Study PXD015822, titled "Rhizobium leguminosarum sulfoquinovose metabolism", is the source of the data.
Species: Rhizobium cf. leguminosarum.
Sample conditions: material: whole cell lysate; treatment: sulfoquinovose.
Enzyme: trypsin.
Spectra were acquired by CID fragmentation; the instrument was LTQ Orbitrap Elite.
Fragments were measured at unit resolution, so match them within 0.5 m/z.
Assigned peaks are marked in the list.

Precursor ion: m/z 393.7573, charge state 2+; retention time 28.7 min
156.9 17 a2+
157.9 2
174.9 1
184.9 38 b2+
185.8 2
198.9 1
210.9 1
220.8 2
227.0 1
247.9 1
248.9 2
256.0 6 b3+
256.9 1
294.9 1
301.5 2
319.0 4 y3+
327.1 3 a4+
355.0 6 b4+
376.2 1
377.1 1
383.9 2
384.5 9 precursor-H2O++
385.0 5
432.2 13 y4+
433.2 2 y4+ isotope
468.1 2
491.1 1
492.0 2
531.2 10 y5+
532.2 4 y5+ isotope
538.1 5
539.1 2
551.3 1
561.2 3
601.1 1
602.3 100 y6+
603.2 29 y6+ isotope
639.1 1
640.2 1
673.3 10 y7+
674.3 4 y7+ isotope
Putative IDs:
#1 LAAVIATK | 99%
Mods: none
Theoretical neutral mass: 785.5011 Da
Precursor mass error: -1.3 ppm
Bond coverage: 5 of 7